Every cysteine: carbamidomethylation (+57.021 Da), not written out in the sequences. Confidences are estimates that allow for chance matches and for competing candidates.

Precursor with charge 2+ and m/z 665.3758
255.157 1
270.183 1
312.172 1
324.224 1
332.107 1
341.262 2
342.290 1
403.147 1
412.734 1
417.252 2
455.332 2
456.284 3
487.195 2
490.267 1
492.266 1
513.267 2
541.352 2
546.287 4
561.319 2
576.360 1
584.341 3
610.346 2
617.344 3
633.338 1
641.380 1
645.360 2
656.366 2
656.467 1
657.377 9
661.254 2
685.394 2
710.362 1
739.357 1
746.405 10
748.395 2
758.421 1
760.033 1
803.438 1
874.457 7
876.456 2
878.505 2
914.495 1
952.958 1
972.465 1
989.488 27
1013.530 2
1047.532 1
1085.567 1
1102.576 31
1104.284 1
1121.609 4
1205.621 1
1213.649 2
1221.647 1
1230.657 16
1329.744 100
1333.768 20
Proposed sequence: VKIDQTVEELR
ID confidence: near certain, 99%
Mods: none
Formula: C57H100N16O20
Theoretical neutral mass: 1328.7300 Da
Error: +5.3 ppm
Matched intensity: 72%
Cleavages seen: 8 of 10
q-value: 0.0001
Protein: Apolipoprotein A-IV (APOA4, P06727)
Organism: Homo sapiens
Fragment annotation: 1329.744 precursor; 1102.576 y(9); 989.488 y(8); 1230.657 y(10); 746.405 y(6); 874.457 y(7); 546.287 y(4); 456.284 b(4); 584.341 b(5); 1213.649 y(10)-NH3; 513.267 b(9)-NH3 2+; 685.394 b(6); 645.360 y(5); 417.252 y(3); 656.366 precursor-H2O 2+; 1085.567 y(9)-NH3; 324.224 b(3)-NH3; 972.465 y(8)-NH3

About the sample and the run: The analysed material came from Homo sapiens. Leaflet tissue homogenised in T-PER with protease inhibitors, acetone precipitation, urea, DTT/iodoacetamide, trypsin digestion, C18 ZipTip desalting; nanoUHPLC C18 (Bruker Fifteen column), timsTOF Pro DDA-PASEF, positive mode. The peptides come from proteins digested with trypsin.